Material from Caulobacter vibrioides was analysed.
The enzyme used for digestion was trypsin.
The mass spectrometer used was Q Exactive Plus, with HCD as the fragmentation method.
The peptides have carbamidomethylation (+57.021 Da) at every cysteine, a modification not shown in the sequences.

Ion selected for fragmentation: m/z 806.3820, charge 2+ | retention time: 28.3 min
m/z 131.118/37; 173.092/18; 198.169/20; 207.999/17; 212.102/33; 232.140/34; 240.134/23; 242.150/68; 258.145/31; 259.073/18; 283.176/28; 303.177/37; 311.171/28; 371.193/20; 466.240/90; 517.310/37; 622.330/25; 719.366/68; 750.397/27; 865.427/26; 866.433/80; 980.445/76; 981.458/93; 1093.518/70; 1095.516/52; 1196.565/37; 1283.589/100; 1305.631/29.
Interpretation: VGTASTNDFSDASLAR - very strong, 99%
Theoretical neutral mass: 1610.7536 Da | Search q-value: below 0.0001 | Protein match: TldD/PmbA family protein (CCNA_02915, A0A0H3CB00) | Residues: 65-80 | Protein's organism: Caulobacter vibrioides | Measured neutral mass: 1610.749 Da | Order not shown by the fragments: V1-T3, A12-R16
Peak annotations:
ion	m/z
internal TA	173.09
b3-18	240.13
b3	258.15
b4-18	311.17
y5	517.31
y7	719.37
y8	866.43
b10	980.45
y9	981.46
y10	1095.52
y11	1196.57
y12	1283.59
Likely co-fragmented peptide: IQEM(ox)LDDQGVYAGR [z=2] - y2 232.14, b2 242.15, y3 303.18, b3 371.19, y4 466.24, y6 622.33